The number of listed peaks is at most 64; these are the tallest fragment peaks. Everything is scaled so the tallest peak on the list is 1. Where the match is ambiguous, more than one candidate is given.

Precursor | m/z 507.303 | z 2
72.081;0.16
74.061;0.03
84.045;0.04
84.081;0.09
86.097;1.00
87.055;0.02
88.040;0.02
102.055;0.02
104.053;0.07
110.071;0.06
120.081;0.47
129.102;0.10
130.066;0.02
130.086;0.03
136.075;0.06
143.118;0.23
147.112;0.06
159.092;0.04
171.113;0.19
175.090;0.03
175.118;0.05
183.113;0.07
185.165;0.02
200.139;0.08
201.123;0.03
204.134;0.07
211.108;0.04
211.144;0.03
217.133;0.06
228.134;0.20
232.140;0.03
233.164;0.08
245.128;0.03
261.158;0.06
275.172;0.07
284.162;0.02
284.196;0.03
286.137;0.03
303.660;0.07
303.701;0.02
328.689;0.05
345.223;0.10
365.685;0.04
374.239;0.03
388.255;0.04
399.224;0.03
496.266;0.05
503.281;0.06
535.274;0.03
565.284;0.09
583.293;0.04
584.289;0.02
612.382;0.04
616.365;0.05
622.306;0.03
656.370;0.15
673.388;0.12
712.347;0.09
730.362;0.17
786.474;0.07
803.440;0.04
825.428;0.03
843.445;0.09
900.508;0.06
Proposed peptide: INLGLDIAGK - 0.99
Modifications: none
Formula: C45H80N12O14
Calculated mass: 1012.5917 Da
Intensity explained: 50%
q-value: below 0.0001
Protein's organism: Streptococcus mutans
Precursor neutral mass: 1012.591 Da
Peak annotations:
- 147.112: y1
- 204.134: y2
- 275.172: y3
- 388.255: y4
- 503.281: y5
- 616.365: y6
- 673.388: y7
- 786.474: y8
- 900.508: y9
- 228.134: b2
- 129.102: y1-H2O
- 130.086: y1-NH3
- 211.108: b2-NH3
- 200.139: a2
- 143.118: internal LG-CO
- 171.113: internal LG
- 284.196: internal LGL
- 286.137: internal GLD
- 399.224: internal LGLD
- 84.081: imm(K-NH3)
- 86.097: imm(L/I)
- 87.055: imm(N)
- 88.040: imm(D)

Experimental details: The sample is from Streptococcus mutans serotype C. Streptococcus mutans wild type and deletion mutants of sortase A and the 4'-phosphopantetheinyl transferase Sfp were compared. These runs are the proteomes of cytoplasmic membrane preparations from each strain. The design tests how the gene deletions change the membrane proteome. Sample details: material: cytoplasmic membrane; medium: Terleckyj defined medium; genotype: wild type. Proteins were digested with trypsin. Acquisition instrument: Q Exactive HF.